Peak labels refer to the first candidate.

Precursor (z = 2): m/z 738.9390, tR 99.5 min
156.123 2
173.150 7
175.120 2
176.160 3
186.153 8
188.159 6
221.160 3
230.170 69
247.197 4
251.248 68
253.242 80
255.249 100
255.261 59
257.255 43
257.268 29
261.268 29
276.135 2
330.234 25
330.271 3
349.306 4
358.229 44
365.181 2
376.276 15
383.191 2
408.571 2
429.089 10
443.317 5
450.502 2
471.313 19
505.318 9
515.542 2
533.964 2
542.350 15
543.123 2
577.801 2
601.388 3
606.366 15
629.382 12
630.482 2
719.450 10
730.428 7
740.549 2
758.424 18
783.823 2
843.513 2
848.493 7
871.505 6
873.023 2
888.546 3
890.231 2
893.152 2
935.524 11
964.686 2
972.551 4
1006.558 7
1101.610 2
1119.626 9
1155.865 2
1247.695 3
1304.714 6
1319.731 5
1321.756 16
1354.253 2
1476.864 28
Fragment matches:
- y1+, 376.276
- y2+, 505.318
- y3+, 606.366
- y4+, 719.450
- y5+, 848.493
- y6+, 935.524
- y7+, 1006.558
- b1+, 358.229
- b2+, 471.313
- b3+, 542.350
- b4+, 629.382
- b5+, 758.424
- b6+, 871.505
- b7+, 972.551
- a1+, 330.234
- a2+, 443.317
- a4+, 601.388
- a6+, 843.513
- precursor-NH3++, 730.428
- precursor+, 1476.864
- tag ion, 230.170
Sequence: (tmt)-QLASELTEK(tmt) (99%)
Theoretical neutral mass: 1475.8601 Da; Error: +2.3 ppm; Share of listed intensity explained: 38%; Bonds covered: 8 of 8; Organism: Cyprinodon variegatus; Residues the ladder does not order: none

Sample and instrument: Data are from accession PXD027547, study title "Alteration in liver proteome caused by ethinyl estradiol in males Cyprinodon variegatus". The origin of the sample is Cyprinodon variegatus. Sample details: run type: fraction series; material: liver; sex: male; TMT mix: 5 ethinyl estradiol 100 ng/L pools and 5 solvent control (DMSO) pools; time: 7 days exposure. Enzyme: trypsin. Spectra from LTQ Orbitrap Elite.